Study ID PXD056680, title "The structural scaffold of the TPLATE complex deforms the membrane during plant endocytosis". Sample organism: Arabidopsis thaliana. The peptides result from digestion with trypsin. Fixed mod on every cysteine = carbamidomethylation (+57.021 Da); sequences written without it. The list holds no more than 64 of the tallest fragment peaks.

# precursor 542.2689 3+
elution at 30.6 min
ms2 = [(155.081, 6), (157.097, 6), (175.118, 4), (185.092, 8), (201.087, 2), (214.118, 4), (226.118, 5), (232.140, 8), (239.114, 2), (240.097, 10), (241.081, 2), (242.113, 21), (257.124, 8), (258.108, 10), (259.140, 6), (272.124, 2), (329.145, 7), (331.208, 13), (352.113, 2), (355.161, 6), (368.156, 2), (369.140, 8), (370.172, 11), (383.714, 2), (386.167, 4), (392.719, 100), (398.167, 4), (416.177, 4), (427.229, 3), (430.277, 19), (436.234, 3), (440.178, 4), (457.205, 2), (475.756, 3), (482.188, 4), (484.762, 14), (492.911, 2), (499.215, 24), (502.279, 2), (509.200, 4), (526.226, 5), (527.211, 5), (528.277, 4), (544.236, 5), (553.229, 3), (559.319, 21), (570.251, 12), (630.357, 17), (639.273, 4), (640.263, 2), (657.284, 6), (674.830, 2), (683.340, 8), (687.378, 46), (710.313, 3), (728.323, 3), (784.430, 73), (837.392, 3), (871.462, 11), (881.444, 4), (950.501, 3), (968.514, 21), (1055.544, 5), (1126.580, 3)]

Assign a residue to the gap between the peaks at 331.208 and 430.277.
Observed 99.069, residue mass 99.068, matched to valine (V).

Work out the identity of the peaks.
175.12 [y1 +R], 232.14 [y2 +G], 331.21 [y3 +V], 430.28 [y4 +V], 559.32 [y5 +E], 630.36 [y6 +A], 687.38 [y7 +G], 784.43 [y8 +P], 392.72 [y8 2+], 871.46 [y9 +S], 436.23 [y9 2+], 968.51 [y10 +P], 484.76 [y10 2+], 1055.54 [y11 +S], 528.28 [y11 2+], 1126.58 [y12 +A], 242.11 [b2 +(ac)-AQ], 370.17 [b3 +Q], 499.22 [b4 +E], 570.25 [b5 +A], 657.28 [b6 +S], 383.71 [y8-H2O 2+], 427.23 [y9-H2O 2+], 950.50 [y10-H2O], 475.76 [y10-H2O 2+], 683.34 [y14-H2O 2+], 482.19 [b4-NH3], 553.23 [b5-NH3], 639.27 [b6-H2O], 214.12 [a2], 155.08 [internal-PG], 157.10 [internal-VG], 185.09 [internal-SP], 201.09 [internal-EA], 226.12 [internal-PGA], 240.10 [internal-QE-H2O], 257.12 [internal-QQ], 258.11 [internal-QE], 272.12 [internal-SPS], 329.15 [internal-QEA], 355.16 [internal-PGAE], 368.16 [internal-QQE-H2O], 386.17 [internal-QQE], 416.18 [internal-QEAS], 457.21 [internal-QQEA]

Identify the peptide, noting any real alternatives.
(ac)-AQQEASPSPGAEVVGR (confidence 99%)

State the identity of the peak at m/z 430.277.
The peak at m/z 430.277 is the ion y4, which here means the last 4 residues (VVGR), charge 1+.

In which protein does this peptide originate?
Nuclear transport factor 2 (NTF2, Q9FME2), residues 2 to 17 (not unique: other genes encoding it, 2).

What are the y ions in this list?
y1, y2, y3, y4, y5, y6, y7, y8, y9, y10, y11 and y12.

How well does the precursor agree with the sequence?
The theoretical m/z is 542.2690, which gives an error of -0.2 ppm.